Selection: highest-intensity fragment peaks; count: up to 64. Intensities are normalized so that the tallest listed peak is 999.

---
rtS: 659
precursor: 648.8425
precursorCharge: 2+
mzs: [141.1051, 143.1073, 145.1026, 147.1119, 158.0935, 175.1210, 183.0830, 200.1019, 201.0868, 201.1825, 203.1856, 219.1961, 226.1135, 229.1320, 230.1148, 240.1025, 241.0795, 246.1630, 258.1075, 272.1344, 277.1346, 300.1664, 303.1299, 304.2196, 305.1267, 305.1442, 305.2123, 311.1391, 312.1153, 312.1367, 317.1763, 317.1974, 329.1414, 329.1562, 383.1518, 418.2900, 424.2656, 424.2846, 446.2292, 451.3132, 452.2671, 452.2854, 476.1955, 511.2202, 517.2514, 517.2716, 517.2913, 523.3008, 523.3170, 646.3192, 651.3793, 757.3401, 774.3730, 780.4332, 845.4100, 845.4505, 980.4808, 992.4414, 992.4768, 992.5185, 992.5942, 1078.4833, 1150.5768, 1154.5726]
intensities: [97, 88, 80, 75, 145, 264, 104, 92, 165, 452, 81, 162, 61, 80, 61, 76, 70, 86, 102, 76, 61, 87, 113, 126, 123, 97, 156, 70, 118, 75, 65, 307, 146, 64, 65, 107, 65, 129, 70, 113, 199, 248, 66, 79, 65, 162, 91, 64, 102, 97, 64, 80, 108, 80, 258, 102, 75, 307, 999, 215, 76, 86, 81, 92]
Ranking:
- [iTRAQ8plex]-FAQEAEAAR (0.99)
Modifications: an iTRAQ 8-plex tag on the N-terminus | Molecular formula: C49[13C]7H89N16[15N]O18 | Calculated monoisotopic mass: 1295.6777 Da | Precursor error: -5.6 ppm | Share of listed intensity explained: 30% | Cleavages seen: 7 of 8 | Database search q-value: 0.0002 | Protein's organism: Rattus norvegicus | Stretches of unproven order: none
Peak identities:
175.1210  y1
317.1974  y3
446.2292  y4
517.2716  y5
646.3192  y6
774.3730  y7
845.4100  y8
452.2854  b1
523.3170  b2
651.3793  b3
780.4332  b4
980.4808  b6
158.0935  y1-NH3
229.1320  y2-NH3
300.1664  y3-NH3
757.3401  y7-NH3
424.2846  a1
305.2123  tag ion

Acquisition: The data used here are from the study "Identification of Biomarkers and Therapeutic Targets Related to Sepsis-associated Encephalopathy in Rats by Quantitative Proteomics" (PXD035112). Sample species: Rattus norvegicus. Proteins were proteolysed with trypsin. The experiment used TripleTOF 5600 as its mass spectrometer.